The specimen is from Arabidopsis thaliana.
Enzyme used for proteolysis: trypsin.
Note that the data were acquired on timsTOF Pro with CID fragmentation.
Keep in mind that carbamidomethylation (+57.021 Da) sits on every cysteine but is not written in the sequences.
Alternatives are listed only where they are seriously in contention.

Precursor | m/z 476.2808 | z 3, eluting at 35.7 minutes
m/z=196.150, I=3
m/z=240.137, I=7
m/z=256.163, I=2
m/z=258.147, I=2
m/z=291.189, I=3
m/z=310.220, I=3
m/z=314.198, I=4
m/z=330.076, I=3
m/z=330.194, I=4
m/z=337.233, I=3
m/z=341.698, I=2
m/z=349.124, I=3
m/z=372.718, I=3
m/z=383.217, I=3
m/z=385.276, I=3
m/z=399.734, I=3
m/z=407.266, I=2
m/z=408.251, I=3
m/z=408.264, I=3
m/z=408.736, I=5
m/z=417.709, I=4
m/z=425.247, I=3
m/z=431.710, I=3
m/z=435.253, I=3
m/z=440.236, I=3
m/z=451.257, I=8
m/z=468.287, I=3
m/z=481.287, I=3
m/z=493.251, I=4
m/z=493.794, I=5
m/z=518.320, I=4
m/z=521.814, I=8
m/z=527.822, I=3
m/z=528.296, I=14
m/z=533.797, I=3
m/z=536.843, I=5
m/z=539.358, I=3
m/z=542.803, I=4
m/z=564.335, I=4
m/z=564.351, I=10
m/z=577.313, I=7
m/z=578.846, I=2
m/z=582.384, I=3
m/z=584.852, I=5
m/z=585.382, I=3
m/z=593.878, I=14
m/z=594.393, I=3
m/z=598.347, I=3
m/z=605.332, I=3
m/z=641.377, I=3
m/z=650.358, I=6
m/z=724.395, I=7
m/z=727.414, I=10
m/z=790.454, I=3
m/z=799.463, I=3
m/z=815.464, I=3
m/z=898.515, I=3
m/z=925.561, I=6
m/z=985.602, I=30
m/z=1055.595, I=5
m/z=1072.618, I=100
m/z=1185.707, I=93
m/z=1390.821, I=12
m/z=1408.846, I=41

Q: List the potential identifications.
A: QILSGLAYLHRR, confident, 99%

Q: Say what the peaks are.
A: 468.29 = y3, 291.19 = y4++, 372.72 = y5++, 815.46 = y6, 985.60 = y8, 1072.62 = y9, 1185.71 = y10, 314.20 = y2-NH3, 451.26 = y3-NH3, 564.34 = y4-NH3, 727.41 = y5-NH3, 399.73 = y6-NH3++, 1055.60 = y9-NH3, 528.30 = y9-NH3++, 584.85 = y10-NH3++, 641.38 = y11-NH3++, 337.23 = b3-H2O, 425.25 = b4-NH3, 481.29 = b5-H2O, 240.14 = internal LSG-H2O, 258.15 = internal LSG

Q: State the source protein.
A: Mitogen-activated protein kinase kinase 5 (MKK5, Q8RXG3), residues 170 to 181.